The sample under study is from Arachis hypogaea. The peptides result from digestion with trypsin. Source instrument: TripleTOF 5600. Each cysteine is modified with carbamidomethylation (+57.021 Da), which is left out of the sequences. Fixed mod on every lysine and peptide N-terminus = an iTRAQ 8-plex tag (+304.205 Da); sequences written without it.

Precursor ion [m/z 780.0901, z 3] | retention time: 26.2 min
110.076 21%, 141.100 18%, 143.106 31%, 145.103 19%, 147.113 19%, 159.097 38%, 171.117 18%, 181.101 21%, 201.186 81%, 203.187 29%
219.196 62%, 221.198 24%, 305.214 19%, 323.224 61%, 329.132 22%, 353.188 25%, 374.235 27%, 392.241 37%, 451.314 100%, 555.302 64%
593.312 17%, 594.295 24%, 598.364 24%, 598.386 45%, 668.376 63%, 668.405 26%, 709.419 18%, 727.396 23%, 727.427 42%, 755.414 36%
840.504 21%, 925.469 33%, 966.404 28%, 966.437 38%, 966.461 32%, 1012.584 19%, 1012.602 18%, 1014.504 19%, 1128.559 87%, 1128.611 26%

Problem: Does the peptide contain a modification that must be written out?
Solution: No, none.

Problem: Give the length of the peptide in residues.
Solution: 16 residues long.

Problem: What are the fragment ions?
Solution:
| m/z | ion |
|---|---|
| 451.31 | y1 |
| 1128.56 | b8 |
| 555.30 | b2 |
| 598.39 | y2 |
| 727.43 | y3 |
| 392.24 | b1 |
| 755.41 | b4 |
| 925.47 | b6-H2O |
| 668.41 | b3 |
| 840.50 | y4 |
| 1012.60 | y6 |
| 709.42 | y3-H2O |

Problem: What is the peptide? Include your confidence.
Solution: {"SYISSTANPTATLEFK": "99%"}

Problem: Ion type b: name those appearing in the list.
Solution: b1, b2, b3, b4 and b8.